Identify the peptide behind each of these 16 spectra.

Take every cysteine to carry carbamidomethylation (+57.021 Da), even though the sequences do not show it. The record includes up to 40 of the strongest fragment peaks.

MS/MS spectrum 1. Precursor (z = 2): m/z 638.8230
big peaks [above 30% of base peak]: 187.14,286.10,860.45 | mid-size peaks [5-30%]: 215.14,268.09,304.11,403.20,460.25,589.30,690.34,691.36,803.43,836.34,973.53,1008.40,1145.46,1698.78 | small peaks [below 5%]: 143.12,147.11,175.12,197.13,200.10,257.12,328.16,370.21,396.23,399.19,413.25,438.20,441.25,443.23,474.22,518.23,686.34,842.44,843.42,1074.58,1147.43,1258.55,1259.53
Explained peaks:
175.12	y1 +R
460.25	y4 +PTS
589.30	y5 +E
690.34	y6 +T
803.43	y7 +L
860.45	y8 +G
973.53	y9 +I
1074.58	y10 +T
304.11	b3 +DST
474.22	b5 +IG
443.23	y4-NH3
842.44	y8-H2O
843.42	y8-NH3
286.10	b3-H2O
399.19	b4-H2O
187.14	internal-TI-CO
197.13	internal-TI-H2O
215.14	internal-TI
Sequence: DSTIGLTEPTSR (near certain, 99%)
Formula: C52H89N15O22

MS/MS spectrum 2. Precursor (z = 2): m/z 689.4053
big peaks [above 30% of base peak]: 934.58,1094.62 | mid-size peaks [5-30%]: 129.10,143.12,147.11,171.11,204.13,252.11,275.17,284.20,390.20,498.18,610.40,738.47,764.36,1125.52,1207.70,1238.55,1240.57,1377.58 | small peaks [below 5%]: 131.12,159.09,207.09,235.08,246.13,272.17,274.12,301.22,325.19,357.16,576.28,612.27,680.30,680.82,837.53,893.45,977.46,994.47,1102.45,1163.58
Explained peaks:
272.17	y2 +PR
610.40	y5 +PIK
738.47	y6 +Q
837.53	y7 +V
934.58	y8 +P
1094.62	y9 +C
1207.70	y10 +L
171.11	b2 +AV
284.20	b3 +L
143.12	a2
246.13	internal-LC-CO
274.12	internal-LC
325.19	internal-PVQ
357.16	internal-CPV
Sequence: AVLCPVQPIKPR (near certain, 99%)
Formula: C62H108N18O15S

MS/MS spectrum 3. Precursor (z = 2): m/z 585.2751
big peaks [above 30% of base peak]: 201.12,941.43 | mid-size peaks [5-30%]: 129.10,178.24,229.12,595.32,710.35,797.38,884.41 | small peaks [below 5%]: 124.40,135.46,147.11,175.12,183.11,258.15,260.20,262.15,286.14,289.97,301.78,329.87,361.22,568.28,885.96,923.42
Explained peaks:
175.12	y1 +R
262.15	y2 +S
361.22	y3 +V
595.32	y5 +AY
710.35	y6 +D
797.38	y7 +S
884.41	y8 +S
941.43	y9 +G
229.12	b2 +DL
286.14	b3 +G
923.42	y9-H2O
201.12	a2
258.15	a3
Sequence: DLGSSDAYVSR (near certain, 99%)
Formula: C48H76N14O20

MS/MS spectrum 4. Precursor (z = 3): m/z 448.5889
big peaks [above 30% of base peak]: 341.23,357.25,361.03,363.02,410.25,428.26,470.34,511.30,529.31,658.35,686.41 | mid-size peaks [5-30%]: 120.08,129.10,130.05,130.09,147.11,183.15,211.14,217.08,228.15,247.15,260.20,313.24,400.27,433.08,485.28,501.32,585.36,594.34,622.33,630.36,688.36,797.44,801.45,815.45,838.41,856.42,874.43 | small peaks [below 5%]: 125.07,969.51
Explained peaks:
147.11	y1 +K
260.20	y2 +L
357.25	y3 +P
470.34	y4 +L
585.36	y5 +D
686.41	y6 +T
815.45	y7 +E
594.34	y11^2
228.15	b2 +RA
341.23	b3 +L
428.26	b4 +S
529.31	b5 +T
658.35	b6 +E
874.43	b8 +TD
129.10	y1-H2O
130.09	y1-NH3
797.44	y7-H2O
410.25	b4-H2O
511.30	b5-H2O
856.42	b8-H2O
969.51	b9-H2O
313.24	a3
400.27	a4
501.32	a5
630.36	a6
183.15	internal-LP-CO
211.14	internal-LP
217.08	internal-TD
Sequence: RALSTETDLPLK (near certain, 99%)
Formula: C58H102N16O20

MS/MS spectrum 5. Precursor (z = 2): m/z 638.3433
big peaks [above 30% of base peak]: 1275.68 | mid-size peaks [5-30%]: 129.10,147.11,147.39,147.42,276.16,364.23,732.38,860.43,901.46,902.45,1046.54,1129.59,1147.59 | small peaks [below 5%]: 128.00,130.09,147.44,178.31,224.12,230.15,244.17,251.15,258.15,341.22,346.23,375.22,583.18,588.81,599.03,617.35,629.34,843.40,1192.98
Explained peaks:
147.11	y1 +K
276.16	y2 +E
375.22	y3 +V
617.35	y5 +LE
732.38	y6 +D
860.43	y7 +Q
1046.54	y9 +SV
1147.59	y10 +T
230.15	b2 +KT
901.46	b8
1129.59	b10 +VE
129.10	y1-H2O
130.09	y1-NH3
258.15	y2-H2O
843.40	y7-NH3
629.34	precursor-H2O^2
1275.68	precursor
Sequence: KTSVQDLEVEK (near certain, 99%)
Formula: C54H94N14O21

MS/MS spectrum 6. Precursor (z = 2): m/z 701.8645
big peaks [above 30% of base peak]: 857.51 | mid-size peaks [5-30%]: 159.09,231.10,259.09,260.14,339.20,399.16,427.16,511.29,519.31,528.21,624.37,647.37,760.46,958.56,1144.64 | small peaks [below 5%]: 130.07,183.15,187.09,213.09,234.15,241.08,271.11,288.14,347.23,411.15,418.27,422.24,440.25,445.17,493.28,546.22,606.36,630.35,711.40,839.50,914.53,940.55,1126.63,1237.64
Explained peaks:
234.15	y2 +SK
347.23	y3 +L
418.27	y4 +A
519.31	y5 +T
647.37	y6 +Q
760.46	y7 +L
857.51	y8 +P
958.56	y9 +T
1144.64	y10 +W
259.09	b2 +EE
445.17	b3 +W
546.22	b4 +T
630.35	y6-NH3
839.50	y8-H2O
940.55	y9-H2O
1126.63	y10-H2O
241.08	b2-H2O
427.16	b3-H2O
528.21	b4-H2O
231.10	a2
260.14	internal-WT-CO
288.14	internal-WT
339.20	internal-PLQ
440.25	internal-TPLQ
511.29	internal-PLQTA
624.37	internal-PLQTAL
159.09	immonium W
Sequence: EEWTPLQTALSK (near certain, 99%)
Formula: C63H99N15O21

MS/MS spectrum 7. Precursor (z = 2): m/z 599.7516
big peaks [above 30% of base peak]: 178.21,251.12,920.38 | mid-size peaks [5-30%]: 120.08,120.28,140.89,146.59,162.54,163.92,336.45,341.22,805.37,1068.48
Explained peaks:
805.37	y6
920.38	y7 +D
251.12	a2
120.08	immonium F
Sequence: MFDENSHYR (very likely, 90%)
Formula: C51H71N15O17S

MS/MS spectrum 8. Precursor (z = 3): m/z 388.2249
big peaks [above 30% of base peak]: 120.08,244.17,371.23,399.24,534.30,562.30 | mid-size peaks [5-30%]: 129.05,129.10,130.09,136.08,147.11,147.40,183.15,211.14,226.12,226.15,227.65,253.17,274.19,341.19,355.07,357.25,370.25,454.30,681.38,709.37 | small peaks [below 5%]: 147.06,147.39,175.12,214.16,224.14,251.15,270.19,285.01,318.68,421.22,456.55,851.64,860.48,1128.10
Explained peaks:
147.11	y1 +K
244.17	y2 +P
357.25	y3 +L
454.30	y4 +P
227.65	y4^2
270.19	b2 +IR
399.24	b3 +E
562.30	b4 +Y
709.37	b5 +F
129.10	y1-H2O
130.09	y1-NH3
226.15	y2-H2O
253.17	b2-NH3
534.30	a4
681.38	a5
183.15	internal-PL-CO
211.14	internal-PL
120.08	immonium F
136.08	immonium Y
Sequence: IREYFPLPK (near certain, 99%)
Formula: C57H87N13O13

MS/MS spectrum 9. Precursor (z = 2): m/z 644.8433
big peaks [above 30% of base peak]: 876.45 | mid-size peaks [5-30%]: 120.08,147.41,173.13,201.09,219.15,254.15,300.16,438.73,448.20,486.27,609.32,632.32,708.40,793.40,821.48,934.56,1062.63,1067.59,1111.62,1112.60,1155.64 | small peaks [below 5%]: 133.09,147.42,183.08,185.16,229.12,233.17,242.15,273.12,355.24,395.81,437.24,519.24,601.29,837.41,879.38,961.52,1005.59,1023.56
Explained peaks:
448.20	y4
519.24	y5 +A
632.32	y6 +L
876.45	y8 +PF
438.73	y8^2
201.09	b2 +EA
300.16	b3 +V
486.27	y9-H2O^2
183.08	b2-H2O
120.08	immonium F
Sequence: EAVIPFLADADK (near certain, 99%)
Formula: C59H93N13O19

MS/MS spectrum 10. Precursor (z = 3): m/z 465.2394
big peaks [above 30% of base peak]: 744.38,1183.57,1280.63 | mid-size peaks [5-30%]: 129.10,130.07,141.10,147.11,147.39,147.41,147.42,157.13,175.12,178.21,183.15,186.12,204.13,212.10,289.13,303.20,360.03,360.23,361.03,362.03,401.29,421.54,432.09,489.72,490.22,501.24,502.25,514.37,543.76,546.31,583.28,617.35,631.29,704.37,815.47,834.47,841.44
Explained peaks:
147.11	y1 +K
204.13	y2 +G
303.20	y3 +V
360.23	y4 +G
546.31	y5 +W
617.35	y6 +A
704.37	y7 +S
841.44	y8 +H
543.76	y10^2 +NM
1183.57	y11 +P
1280.63	y12 +P
129.10	y1-H2O
186.12	y2-H2O
583.28	y11-H2O^2
183.15	a2
212.10	internal-PN
Sequence: LPPNMHSAWGVGK (near certain, 99%)
Formula: C63H96N18O16S

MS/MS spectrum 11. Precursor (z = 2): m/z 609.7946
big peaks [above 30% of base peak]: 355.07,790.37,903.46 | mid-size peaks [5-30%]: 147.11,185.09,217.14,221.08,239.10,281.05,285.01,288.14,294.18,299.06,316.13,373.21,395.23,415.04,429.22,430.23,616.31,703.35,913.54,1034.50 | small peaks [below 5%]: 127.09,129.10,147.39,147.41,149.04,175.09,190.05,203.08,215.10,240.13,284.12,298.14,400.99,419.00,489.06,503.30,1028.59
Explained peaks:
147.11	y1 +K
373.21	y3 +PE
430.23	y4 +G
616.31	y5 +W
703.35	y6 +S
790.37	y7 +S
903.46	y8 +I
1034.50	y9 +M
185.09	b2 +(ac)-AA
316.13	b3 +M
429.22	b4 +I
129.10	y1-H2O
288.14	a3
175.09	internal-AM-CO
203.08	internal-AM
284.12	internal-GPE
Sequence: (ac)-AAMISSWGPEK (near certain, 99%)
Formula: C54H83N13O17S

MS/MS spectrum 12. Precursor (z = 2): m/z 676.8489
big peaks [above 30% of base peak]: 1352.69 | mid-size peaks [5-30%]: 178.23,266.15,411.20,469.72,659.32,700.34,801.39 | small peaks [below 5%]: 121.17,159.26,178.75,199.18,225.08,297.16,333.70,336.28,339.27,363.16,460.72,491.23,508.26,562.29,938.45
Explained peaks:
700.34	y6
801.39	y7 +T
938.45	y8 +H
469.72	y8^2
460.72	y8-H2O^2
199.18	a2
1352.69	precursor
Sequence: LLSTHTASEHTR (very likely, 90%)
Formula: C56H93N19O20

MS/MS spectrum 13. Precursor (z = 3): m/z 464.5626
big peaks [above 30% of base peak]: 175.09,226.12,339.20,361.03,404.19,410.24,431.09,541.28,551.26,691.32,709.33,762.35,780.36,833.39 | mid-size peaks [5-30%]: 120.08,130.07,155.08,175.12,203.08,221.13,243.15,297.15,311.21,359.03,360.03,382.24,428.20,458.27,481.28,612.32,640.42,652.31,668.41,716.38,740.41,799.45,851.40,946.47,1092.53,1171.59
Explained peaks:
175.12	y1 +R
404.19	y3 +ND
551.26	y4 +F
652.31	y5 +T
709.33	y6 +G
780.36	y7 +A
851.40	y8 +A
203.08	b2 +MA
428.20	b5 +PGA
541.28	b6 +L
612.32	b7 +A
691.32	y6-H2O
762.35	y7-H2O
833.39	y8-H2O
946.47	y9-H2O
1171.59	y12-H2O
175.09	a2
155.08	internal-PG
226.12	internal-APG
297.15	internal-APGA
339.20	internal-PGAL
410.24	internal-PGALA
481.28	internal-PGALAA
120.08	immonium F
Sequence: MAPGALAAGTFNDR (near certain, 99%)
Formula: C59H94N18O19S

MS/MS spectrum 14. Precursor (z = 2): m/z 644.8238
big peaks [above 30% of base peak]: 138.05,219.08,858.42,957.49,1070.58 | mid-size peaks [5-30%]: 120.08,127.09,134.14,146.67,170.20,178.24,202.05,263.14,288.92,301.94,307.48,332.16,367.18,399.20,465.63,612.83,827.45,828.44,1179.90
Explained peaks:
399.20	y3 +HDK
858.42	y7
957.49	y8 +V
1070.58	y9 +L
219.08	b2 +AM(ox)
332.16	b3 +L
612.83	precursor-CH4SO^2
Sequence: AM(ox)LVSMQLHDK (very likely, 90%)
Formula: C54H93N15O17S2

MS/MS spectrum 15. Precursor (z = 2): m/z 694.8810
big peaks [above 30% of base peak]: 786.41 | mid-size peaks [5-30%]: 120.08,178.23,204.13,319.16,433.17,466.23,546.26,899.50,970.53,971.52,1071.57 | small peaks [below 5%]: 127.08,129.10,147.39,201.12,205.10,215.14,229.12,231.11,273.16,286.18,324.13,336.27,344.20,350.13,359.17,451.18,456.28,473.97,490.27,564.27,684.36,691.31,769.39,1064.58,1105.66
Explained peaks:
786.41	y7
899.50	y8 +L
970.53	y9 +A
1071.57	y10 +T
205.10	b2 +FG
490.27	b5 +LTA
769.39	y7-NH3
215.14	internal-LT
286.18	internal-LTA
120.08	immonium F
Sequence: FGLTALPNLGTER (very likely, 90%)
Formula: C62H101N17O19

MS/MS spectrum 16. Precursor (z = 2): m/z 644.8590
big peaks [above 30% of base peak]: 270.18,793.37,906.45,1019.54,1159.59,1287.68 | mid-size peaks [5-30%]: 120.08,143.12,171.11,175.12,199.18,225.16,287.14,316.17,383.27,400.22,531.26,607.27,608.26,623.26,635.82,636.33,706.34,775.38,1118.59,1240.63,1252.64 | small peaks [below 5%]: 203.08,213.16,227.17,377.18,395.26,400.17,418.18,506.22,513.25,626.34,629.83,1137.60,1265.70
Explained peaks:
175.12	y1 +R
377.18	y3 +SD
506.22	y4 +E
607.27	y5 +T
706.34	y6 +V
793.37	y7 +S
906.45	y8 +L
1019.54	y9 +L
171.11	b2 +GL
270.18	b3 +V
383.27	b4 +L
143.12	a2
199.18	internal-LL-CO
213.16	internal-LV
227.17	internal-LL
Sequence: GLVLLSVTESDR (near certain, 99%)
Formula: C55H97N15O20

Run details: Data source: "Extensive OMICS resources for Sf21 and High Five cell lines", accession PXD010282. Organisms in this study: Spodoptera frugiperda and Trichoplusia ni. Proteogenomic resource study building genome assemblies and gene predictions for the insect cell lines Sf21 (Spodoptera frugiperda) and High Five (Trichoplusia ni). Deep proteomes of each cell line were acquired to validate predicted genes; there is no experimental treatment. The peptides result from digestion with trypsin. The software merged each recognised isotope cluster into one peak at charge 1.